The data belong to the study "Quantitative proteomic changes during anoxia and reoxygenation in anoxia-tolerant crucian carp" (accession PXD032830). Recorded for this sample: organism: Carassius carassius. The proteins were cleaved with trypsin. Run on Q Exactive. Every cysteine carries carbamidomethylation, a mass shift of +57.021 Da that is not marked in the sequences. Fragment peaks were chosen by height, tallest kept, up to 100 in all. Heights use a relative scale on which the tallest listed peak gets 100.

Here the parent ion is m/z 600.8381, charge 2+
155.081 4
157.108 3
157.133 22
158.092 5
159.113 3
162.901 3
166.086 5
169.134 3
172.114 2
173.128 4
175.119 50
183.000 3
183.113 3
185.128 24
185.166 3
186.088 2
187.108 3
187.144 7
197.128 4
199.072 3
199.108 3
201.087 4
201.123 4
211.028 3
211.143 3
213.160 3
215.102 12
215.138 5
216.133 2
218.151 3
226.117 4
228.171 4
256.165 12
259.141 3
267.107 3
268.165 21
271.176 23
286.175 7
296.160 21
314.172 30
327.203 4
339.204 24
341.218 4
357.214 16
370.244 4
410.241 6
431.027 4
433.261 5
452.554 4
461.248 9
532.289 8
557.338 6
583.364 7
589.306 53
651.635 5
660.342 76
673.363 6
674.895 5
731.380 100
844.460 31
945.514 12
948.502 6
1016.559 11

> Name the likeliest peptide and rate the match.
1. ALATLAAGAGGATR (prob. 0.99)

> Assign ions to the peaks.
y1-H2O 157.11
a2 157.13
y1-NH3 158.09
y1 175.12
b2 185.13
internal-GAG 186.09
internal-TL-CO 187.14
internal-TL-H2O 197.13
internal-TL 215.14
a3 228.17
b3 256.17
y2-NH3 259.14
internal-LAT-H2O 268.17
internal-LAT 286.18
b4-H2O 339.20
b4 357.21
y5 461.25
y6 532.29
y7 589.31
y8 660.34
y9 731.38
y10 844.46
y11 945.51
y12 1016.56

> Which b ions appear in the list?
b2, b3 and b4.

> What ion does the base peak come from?
m/z 731.380 = y9; the last 9 residues (AAGAGGATR), charge 1+.